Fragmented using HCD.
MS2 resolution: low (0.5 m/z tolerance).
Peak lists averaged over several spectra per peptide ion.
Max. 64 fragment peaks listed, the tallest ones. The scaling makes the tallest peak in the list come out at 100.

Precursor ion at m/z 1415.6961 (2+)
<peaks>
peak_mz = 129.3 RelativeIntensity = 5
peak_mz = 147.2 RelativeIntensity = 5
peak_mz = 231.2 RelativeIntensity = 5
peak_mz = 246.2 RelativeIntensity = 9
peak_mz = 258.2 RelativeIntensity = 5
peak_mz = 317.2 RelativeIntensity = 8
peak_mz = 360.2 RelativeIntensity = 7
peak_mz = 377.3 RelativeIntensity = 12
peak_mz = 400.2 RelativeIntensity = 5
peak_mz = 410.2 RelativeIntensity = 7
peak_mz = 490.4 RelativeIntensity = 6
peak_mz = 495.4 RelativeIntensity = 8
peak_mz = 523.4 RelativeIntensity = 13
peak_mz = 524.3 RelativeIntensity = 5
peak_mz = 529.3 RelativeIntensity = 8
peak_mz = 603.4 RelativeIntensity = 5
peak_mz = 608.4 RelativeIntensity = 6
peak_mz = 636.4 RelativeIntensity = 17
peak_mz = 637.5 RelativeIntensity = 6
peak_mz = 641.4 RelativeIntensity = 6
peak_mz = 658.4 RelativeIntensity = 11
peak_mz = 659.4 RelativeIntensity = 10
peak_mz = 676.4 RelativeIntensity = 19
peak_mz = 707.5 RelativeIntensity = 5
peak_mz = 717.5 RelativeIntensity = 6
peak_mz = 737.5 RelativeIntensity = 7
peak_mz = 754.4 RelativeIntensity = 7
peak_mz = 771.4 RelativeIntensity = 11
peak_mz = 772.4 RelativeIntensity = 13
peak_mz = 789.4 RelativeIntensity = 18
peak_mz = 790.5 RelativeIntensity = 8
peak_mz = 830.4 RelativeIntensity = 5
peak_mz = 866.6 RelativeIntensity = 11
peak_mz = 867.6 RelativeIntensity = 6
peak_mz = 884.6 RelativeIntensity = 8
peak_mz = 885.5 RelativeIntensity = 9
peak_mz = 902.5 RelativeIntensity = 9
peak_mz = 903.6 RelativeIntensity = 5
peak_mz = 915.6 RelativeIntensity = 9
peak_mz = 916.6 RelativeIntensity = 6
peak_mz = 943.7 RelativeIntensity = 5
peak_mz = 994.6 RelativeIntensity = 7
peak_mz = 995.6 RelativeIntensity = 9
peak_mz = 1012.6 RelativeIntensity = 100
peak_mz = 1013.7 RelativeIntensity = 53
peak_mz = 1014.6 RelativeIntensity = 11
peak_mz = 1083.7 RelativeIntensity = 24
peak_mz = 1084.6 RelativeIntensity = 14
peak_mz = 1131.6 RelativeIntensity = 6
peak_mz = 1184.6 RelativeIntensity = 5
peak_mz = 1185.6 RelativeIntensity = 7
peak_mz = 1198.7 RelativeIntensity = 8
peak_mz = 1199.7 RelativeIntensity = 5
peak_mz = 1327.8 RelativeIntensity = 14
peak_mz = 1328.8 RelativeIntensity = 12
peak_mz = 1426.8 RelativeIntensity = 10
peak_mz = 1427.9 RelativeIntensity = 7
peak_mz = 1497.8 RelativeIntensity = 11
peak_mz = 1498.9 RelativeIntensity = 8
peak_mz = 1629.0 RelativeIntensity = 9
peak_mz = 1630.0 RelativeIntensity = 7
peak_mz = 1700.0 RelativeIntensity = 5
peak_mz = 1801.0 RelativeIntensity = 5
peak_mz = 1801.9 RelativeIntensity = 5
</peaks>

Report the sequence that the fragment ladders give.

Precursor at m/z 1415.6961 and 2+, hence neutral mass 2829.378 Da.

y ladder as read from the C-terminus, with water plus a proton (19.018) as the base:
y1 147.2: +128.2 = K/Q
y3 377.3: +230.1 = a mass that would fit D + D, or E + T, or M + V
y4 490.4: +113.1 = L/I
y5 603.4: +113.0 = L/I
y6 717.5: +114.1 = N
y8 915.6: +198.1 = a mass that would fit P + T, or V + V
y9 1012.6: +97.0 = P
y10 1083.7: +71.1 = A
y11 1198.7: +115.0 = D
y12 1327.8: +129.1 = E
y13 1426.8: +99.0 = V
y14 1497.8: +71.0 = A
y15 1629.0: +131.2 = M
y16 1700.0: +71.0 = A
y17 1801.0: +101.0 = T
Beyond the last y ion, up to the whole peptide (MH+): 1029.4 = a gap (residues unknown)

The b series is read from the N-terminus and starts from a proton (1.007):
b2 246.2: +245.2 = a mass that would fit M + N
b3 317.2: +71.0 = A
b? 676.4: +359.2 = a gap (residues unknown)
b? 789.4: +113.0 = L/I
b? 902.5: +113.1 = L/I
b? 1131.6: +229.1 = a mass that would fit D + N, or K/Q + T

The complement of y 1801.0 lies 127.9 from b 902.5: K/Q

These singly charged ions give only part of the sequence: <gap 245.2>A<gap 359.2>LL(K/Q)TAMAVEDAP<gap 198.1>NLL<gap 230.1>(K/Q). Leu and Ile weigh the same, so both are written L.

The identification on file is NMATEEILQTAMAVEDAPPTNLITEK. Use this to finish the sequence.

Gap 245.2 -> NM (245.083)
Gap 359.2 -> TEE (359.133)
Gap 198.1 -> PT (198.100)
Gap 230.1 -> TE (230.090)
Whole peptide: calculated 2829.378 Da, measured 2829.378.

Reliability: 0.99
Interpreted peaks:
y1-18: 129.3
y1: 147.2
b2: 246.2
y2-18: 258.2
b3: 317.2
y3-17: 360.2
y3: 377.3
b4-18: 400.2
y4: 490.4
b5-18: 529.3
y5: 603.4
b6-18: 658.4
b6: 676.4
y6: 717.5
b7-18: 771.4
b7-17: 772.4
b7: 789.4
b7+i: 790.5
b8-18: 884.6
b8-17: 885.5
b8: 902.5
b8+i: 903.6
y8: 915.6
y8+i: 916.6
y9-18: 994.6
y9-17: 995.6
y9: 1012.6
y9+i: 1013.7
y10: 1083.7
y10+i: 1084.6
b10: 1131.6
b11-18: 1184.6
b11-17: 1185.6
y11: 1198.7
y11+i: 1199.7
y12: 1327.8
y12+i: 1328.8
y13: 1426.8
y13+i: 1427.9
y14: 1497.8
y14+i: 1498.9
y15: 1629.0
y15+i: 1630.0
y16: 1700.0
y17: 1801.0